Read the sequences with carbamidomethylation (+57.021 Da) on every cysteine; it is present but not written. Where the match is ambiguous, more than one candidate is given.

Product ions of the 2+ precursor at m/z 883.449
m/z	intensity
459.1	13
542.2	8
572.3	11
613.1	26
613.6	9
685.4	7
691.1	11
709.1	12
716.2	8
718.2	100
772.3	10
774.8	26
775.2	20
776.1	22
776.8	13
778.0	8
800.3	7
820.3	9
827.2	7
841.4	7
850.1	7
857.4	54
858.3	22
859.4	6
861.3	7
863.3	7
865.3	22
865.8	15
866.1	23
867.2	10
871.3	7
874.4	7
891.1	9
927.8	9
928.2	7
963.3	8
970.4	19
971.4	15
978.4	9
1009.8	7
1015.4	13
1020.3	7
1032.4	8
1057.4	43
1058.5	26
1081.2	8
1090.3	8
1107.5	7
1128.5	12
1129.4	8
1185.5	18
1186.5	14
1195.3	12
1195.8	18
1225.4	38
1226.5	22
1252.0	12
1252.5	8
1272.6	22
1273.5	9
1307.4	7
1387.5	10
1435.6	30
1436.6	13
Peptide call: FGSSDSGASLGDILGAALK (prob. 99%)
Modifications: none; Elemental formula: C76H124N20O28; Calculated monoisotopic mass: 1764.8894 Da; Backbone bonds with an ion: 12 of 18; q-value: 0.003; Observed mass: 1764.883 Da
Fragment annotation: 459.1 y5 | 572.3 y6 | 685.4 y7 | 691.1 b8-18 | 709.1 b8 | 800.3 y8 | 857.4 y9 | 858.3 y9 M+1 | 874.4 parent-18(2+) | 970.4 y10 | 971.4 y10 M+1 | 1057.4 y11 | 1058.5 y11 M+1 | 1128.5 y12 | 1129.4 y12 M+1 | 1185.5 y13 | 1186.5 y13 M+1 | 1272.6 y14 | 1273.5 y14 M+1 | 1307.4 b14 | 1387.5 y15 | 1435.6 b16 | 1436.6 b16 M+1

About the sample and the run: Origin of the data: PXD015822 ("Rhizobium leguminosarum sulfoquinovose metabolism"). Taxonomy: Rhizobium cf. leguminosarum. The sample: material: whole cell lysate; treatment: sulfoquinovose. The proteins were cleaved with trypsin. Spectra were recorded on LTQ Orbitrap Elite using CID fragmentation. Fragment m/z values are accurate only to about 0.5.